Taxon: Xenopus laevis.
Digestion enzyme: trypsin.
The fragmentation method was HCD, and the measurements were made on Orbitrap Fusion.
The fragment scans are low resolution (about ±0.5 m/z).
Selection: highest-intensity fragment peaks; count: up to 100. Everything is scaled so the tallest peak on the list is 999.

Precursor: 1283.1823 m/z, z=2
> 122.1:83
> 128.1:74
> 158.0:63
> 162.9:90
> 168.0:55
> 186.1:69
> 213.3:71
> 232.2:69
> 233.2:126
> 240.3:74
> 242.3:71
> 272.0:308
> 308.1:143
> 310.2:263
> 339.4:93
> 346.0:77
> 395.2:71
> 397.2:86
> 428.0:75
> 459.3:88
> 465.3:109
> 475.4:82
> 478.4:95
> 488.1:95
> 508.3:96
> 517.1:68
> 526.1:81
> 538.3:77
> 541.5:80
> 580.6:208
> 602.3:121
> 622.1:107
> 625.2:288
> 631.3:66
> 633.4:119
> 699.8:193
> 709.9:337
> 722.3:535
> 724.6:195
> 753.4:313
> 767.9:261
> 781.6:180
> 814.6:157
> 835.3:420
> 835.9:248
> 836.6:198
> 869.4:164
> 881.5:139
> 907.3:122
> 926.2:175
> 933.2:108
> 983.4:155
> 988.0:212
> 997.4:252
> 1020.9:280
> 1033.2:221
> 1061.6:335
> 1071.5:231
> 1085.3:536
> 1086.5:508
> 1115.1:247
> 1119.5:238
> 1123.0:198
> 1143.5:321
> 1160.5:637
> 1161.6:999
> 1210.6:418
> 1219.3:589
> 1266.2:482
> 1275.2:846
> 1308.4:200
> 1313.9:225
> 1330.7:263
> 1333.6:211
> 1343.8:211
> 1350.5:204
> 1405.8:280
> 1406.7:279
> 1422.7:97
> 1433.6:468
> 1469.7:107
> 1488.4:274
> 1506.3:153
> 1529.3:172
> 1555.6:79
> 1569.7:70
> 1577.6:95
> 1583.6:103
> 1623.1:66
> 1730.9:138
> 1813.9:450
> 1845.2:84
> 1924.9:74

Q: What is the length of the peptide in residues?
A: 22 residues long.

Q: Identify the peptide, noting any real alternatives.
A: GHRIEEIPEVPLVVEDKVESYK
Reliability: 99%

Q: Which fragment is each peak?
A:
310.2  y2
397.2  y3
526.1  y4
625.2  y5
722.3  b6
753.4  y6
835.3  b7
997.4  y8
1061.6  b9
1085.3  b19²⁺
1143.5  b10-NH3
1160.5  b10
1210.6  b21²⁺
1405.8  y12
1406.7  y12 iso1
1469.7  b13
1730.9  y15

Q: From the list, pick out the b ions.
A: b6, b7, b9, b10, b13, b19 and b21.

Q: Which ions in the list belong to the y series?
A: y2, y3, y4, y5, y6, y8, y12 and y15.

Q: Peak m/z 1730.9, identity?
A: The signal at m/z 1730.9 is annotated y15: the last 15 residues (PEVPLVVEDKVESYK), charge 1+.

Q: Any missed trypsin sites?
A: 2 altogether: after R3 and K17.